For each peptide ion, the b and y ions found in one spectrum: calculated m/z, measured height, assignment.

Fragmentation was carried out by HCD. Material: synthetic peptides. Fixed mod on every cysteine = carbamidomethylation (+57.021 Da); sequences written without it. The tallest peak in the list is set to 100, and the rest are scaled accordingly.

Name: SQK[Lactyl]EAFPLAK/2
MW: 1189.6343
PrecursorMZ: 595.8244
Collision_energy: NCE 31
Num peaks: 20
147.11 31 y1
216.10 58 b2
218.15 29 y2
331.23 7 y3
382.18 3 b6 2+
388.22 1 y7 2+
416.21 26 b3
428.29 100 y4
488.28 24 y8 2+
545.26 9 b4
552.31 2 y9 2+
575.36 20 y5
616.29 7 b5
646.39 40 y6
763.36 5 b6
775.43 49 y7
860.41 1 b7
973.50 1 b8
975.55 66 y8
1044.54 1 b9

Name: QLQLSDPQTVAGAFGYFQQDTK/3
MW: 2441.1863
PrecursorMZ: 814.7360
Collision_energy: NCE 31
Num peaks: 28
147.11 100 y1
242.15 46 b2
246.13 6 y4 2+
248.16 32 y2
310.16 12 y5 2+
363.19 33 y3
370.21 53 b3
465.22 2 y7 2+
483.29 24 b4
491.25 40 y4
567.27 11 y9 2+
570.32 10 b5
619.30 22 y5
631.30 4 y11 2+
685.35 80 b6
716.35 2 y13 2+
766.37 60 y6
782.40 5 b7
910.46 18 b8
929.44 41 y7
986.46 64 y8
1133.53 19 y9
1204.56 17 y10
1261.58 42 y11
1309.67 3 b13
1332.62 13 y12
1431.69 8 y13
1532.74 7 y14

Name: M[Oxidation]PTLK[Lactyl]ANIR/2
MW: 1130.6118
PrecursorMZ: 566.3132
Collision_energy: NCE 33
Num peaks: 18
175.12 47 y1
245.10 36 b2
288.20 12 y2
337.20 7 y5 2+
346.14 7 b3
393.75 5 y6 2+
402.25 23 y3
444.27 4 y7 2+
459.23 5 b4
473.28 81 y4
492.80 32 y8 2+
659.34 3 b5
673.40 100 y5
786.48 72 y6
844.42 3 b7
887.53 76 y7
957.51 4 b8
984.58 41 y8

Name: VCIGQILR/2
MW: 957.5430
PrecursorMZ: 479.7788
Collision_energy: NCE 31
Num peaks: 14
175.12 21 y1
260.11 54 b2
288.20 10 y2
293.69 1 y5 2+
350.23 1 y6 2+
373.19 2 b3
401.29 7 y3
430.24 12 y7 2+
529.35 7 y4
586.37 93 y5
671.35 1 b6
699.45 100 y6
784.44 1 b7
859.48 29 y7

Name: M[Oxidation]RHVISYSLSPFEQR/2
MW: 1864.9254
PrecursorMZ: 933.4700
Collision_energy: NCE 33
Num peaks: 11
175.12 12 y1
303.18 9 y2
676.34 26 y5
763.37 12 y6
781.90 14 y13 2+
876.46 7 y7
963.49 16 y8
1126.55 13 y9
1213.58 36 y10
1326.67 100 y11
1425.74 11 y12

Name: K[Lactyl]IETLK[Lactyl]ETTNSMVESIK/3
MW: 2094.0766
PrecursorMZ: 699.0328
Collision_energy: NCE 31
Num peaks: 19
147.11 14 y1
260.20 1 y2
314.21 43 b2
347.23 1 y3
397.21 1 y7 2+
443.25 16 b3
476.27 1 y4
544.30 2 b4
594.82 1 b9 2+
657.38 1 b5
760.88 1 b12 2+
776.40 25 y13 2+
826.92 51 y14 2+
857.50 1 b6
891.45 100 y15 2+
947.99 1 y16 2+
986.54 1 b7
1008.50 1 y9
1520.75 1 b12

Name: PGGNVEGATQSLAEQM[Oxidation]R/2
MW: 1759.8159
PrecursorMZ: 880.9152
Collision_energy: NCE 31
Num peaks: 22
155.08 24 b2
175.12 48 y1
212.10 36 b3
322.15 6 y2
326.15 100 b4
425.21 55 b5
450.21 20 y3
554.26 42 b6
579.26 31 y4
611.28 5 b7
650.29 51 y5
682.32 43 b8
763.38 7 y6
783.36 48 b9
832.39 2 y16 2+
850.41 42 y7
911.42 2 b10
978.47 15 y8
1079.52 21 y9
1150.55 12 y10
1207.57 43 y11
1336.62 70 y12

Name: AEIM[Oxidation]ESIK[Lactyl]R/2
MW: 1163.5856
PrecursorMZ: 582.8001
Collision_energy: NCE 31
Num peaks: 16
175.12 47 y1
201.09 100 b2
314.17 22 b3
375.24 24 y2
426.22 26 y6 2+
461.21 8 b4
482.76 35 y7 2+
488.32 15 y3
547.28 7 y8 2+
575.35 59 y4
590.25 1 b5
704.39 89 y5
851.43 85 y6
964.51 18 y7
990.48 1 b8
1093.56 1 y8

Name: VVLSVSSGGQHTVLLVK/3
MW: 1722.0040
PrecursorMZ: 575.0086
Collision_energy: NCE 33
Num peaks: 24
147.11 44 y1
199.14 100 b2
246.18 33 y2
312.23 11 b3
359.27 19 y3
399.26 4 b4
405.27 3 y7 2+
472.35 16 y4
497.81 4 y9 2+
526.32 11 y10 2+
569.83 27 y11 2+
571.42 4 y5
613.35 80 y12 2+
662.88 35 y13 2+
672.47 17 y6
706.40 59 y14 2+
762.94 46 y15 2+
809.52 20 y7
812.48 3 y16 2+
994.60 9 y9
1051.63 21 y10
1138.66 23 y11
1225.69 44 y12
1324.76 5 y13

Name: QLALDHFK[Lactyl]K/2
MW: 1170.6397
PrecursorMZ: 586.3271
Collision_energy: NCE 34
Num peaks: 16
147.11 90 y1
242.15 52 b2
313.19 23 b3
316.18 9 y4 2+
347.23 80 y2
430.24 15 y6 2+
465.76 18 y7 2+
494.30 43 y3
513.27 8 b8 2+
522.30 9 y8 2+
631.36 77 y4
746.38 56 y5
825.43 9 b7
859.47 42 y6
930.50 100 y7
1043.59 15 y8

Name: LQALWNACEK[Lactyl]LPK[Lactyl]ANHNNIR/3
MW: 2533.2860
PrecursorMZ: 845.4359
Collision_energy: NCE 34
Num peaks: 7
175.12 2 y1
242.15 1 b2
288.20 1 y2
313.19 1 b3
426.27 1 b4
643.81 1 b10 2+
1248.68 100 y10

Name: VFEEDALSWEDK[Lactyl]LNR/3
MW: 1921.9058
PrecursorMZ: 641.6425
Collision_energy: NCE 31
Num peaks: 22
175.12 100 y1
247.14 20 b2
289.16 41 y2
301.68 4 y4 2+
402.25 24 y3
505.23 6 b4
516.76 5 y7 2+
602.36 31 y4
620.26 10 b5
652.34 4 y10 2+
691.29 12 b6
717.39 50 y5
804.38 6 b7
846.43 58 y6
891.41 3 b8
912.43 3 y14 2+
1032.51 14 y7
1077.49 1 b9
1119.54 12 y8
1232.63 1 y9
1303.66 1 y10
1321.56 2 b11

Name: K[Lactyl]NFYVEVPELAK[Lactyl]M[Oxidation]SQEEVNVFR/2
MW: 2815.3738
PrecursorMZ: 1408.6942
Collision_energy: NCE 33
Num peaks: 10
175.12 28 y1
315.17 91 b2
462.23 100 b3
535.30 13 y4
625.30 14 b4
724.37 12 b5
1107.54 16 y9
1321.64 10 b21 2+
1638.82 12 y13
1864.91 33 y15